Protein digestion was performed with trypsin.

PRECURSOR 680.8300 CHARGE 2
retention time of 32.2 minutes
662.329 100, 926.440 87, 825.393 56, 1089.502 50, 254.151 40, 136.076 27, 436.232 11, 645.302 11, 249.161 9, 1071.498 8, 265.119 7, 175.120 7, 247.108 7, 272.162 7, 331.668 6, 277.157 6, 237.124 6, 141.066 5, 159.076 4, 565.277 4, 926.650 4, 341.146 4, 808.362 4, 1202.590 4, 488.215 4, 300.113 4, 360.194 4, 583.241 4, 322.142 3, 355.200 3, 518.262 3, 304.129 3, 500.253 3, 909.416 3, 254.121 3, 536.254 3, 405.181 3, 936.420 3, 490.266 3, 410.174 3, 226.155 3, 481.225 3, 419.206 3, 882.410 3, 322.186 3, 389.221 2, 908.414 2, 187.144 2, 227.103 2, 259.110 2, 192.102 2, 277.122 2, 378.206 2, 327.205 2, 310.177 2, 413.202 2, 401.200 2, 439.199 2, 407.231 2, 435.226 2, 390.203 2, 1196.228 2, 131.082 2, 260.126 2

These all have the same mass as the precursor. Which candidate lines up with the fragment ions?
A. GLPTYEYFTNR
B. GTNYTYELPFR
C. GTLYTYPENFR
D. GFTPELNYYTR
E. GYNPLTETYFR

Which one? C, GTLYTYPENFR.

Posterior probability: 99%
Interpreted peaks: 175.120 -> y1+, 322.186 -> y2+, 436.232 -> y3+, 565.277 -> y4+, 662.329 -> y5+, 331.668 -> y5++, 825.393 -> y6+, 413.202 -> y6++, 926.440 -> y7+, 1089.502 -> y8+, 1202.590 -> y9+, 159.076 -> b2+, 272.162 -> b3+, 435.226 -> b4+, 419.206 -> y3-NH3+, 645.302 -> y5-NH3+, 808.362 -> y6-NH3+, 909.416 -> y7-NH3+, 1071.498 -> y8-H2O+, 536.254 -> y8-H2O++, 141.066 -> b2-H2O+, 254.151 -> b3-H2O+, 518.262 -> b5-H2O+, 131.082 -> a2+, 407.231 -> a4+, 227.103 -> PE internal, 237.124 -> YT-CO internal, 247.108 -> YT-H2O internal, 249.161 -> LY-CO internal, 265.119 -> YT internal, 277.157 -> LY internal, 341.146 -> PEN internal, 360.194 -> TLY-H2O internal, 378.206 -> TLY internal, 488.215 -> PENF internal, 136.076 -> imm(Y)